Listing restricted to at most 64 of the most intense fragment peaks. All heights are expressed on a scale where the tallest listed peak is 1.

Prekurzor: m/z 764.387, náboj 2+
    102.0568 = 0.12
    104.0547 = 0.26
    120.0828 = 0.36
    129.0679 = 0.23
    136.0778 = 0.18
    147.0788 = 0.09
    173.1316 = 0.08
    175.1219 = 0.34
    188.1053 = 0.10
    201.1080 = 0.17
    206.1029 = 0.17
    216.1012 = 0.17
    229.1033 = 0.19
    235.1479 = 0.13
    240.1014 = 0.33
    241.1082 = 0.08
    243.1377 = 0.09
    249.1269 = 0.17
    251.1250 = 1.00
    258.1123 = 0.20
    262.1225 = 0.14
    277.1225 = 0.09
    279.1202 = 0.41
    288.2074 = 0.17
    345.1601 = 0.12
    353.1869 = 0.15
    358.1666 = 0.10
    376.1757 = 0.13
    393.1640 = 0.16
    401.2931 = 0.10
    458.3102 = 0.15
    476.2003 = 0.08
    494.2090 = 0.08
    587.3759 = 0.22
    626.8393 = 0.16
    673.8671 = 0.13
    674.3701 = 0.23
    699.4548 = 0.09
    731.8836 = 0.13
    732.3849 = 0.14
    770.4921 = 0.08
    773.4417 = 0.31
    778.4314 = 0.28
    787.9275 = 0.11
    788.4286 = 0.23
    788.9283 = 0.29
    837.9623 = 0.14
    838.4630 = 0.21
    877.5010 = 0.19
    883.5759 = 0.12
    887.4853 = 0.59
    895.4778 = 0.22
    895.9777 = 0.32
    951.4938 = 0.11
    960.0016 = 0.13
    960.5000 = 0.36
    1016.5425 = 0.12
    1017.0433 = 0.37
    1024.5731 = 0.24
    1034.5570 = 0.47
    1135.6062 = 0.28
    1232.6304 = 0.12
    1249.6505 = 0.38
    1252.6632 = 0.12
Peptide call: MFNTFNGEWLLR, 0.99
Mods: none
Monoisotopic mass: 1526.7340 Da
Intensity explained: 46%
Precursor neutral mass: 1526.759 Da
Residues whose order the peaks leave open: M1-F2, G7-E8
Identified fragments:
102.06: imm. E
104.05: imm. M
120.08: imm. F
175.12: y1
188.11: internal NT-CO
216.10: internal NT
249.13: internal TF
251.13: a2
262.12: internal FN
279.12: b2
288.21: y2
393.16: b3
401.29: y3
476.20: b4-H2O
494.21: b4
587.38: y4
773.44: y6
887.49: y7
1016.54: y8-H2O
1034.56: y8
1135.61: y9
1232.63: y10-NH3
1249.65: y10

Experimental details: Sample details: material: bacterial cells; medium: meat simulation medium; time: exponential growth phase. The protein sample was treated with trypsin for digestion. Mass spectrometer: Q Exactive HF-X. Fragmentation method: HCD.